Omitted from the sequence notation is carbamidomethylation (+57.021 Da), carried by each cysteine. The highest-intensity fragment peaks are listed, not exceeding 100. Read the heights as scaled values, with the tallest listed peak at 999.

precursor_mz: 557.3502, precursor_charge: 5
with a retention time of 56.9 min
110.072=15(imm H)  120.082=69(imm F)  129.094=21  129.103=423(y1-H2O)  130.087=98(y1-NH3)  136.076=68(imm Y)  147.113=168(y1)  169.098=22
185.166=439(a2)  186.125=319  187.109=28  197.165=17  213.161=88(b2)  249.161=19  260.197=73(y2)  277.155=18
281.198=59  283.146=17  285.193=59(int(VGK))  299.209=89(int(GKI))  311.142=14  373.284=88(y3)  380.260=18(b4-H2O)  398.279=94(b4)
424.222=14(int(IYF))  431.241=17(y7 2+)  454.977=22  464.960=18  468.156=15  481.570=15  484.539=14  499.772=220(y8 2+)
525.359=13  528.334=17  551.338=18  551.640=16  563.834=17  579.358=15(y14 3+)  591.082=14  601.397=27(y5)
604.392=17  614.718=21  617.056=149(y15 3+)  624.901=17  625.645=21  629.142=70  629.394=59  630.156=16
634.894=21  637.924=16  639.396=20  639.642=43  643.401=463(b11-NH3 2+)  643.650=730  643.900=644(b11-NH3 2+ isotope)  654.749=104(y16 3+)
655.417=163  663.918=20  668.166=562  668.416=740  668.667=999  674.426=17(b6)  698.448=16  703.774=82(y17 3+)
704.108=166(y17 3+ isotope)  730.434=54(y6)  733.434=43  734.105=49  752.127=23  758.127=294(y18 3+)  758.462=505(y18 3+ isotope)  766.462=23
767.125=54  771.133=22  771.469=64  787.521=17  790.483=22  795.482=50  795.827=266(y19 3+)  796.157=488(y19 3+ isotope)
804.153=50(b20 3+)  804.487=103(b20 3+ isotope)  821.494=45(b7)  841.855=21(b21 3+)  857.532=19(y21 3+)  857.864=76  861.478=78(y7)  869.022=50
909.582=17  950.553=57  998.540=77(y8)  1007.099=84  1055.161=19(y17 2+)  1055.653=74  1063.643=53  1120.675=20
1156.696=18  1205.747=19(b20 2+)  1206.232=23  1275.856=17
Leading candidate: IVGKIYFLLVRIKIKHMEIDIIK (confidence 0.99)
Modified residues: none
Monoisotopic mass: 2781.7071 Da
Precursor mass error: +2.7 ppm
Cleavages seen: 14 of 22
Source protein: Vacuolar protein sorting-associated protein 26B (VPS26B, Q4G0F5)
Location: 189-211
Protein's organism: Homo sapiens
Precursor neutral mass: 2781.715 Da

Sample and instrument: The sample comes from Homo sapiens. The fragmentation method was HCD.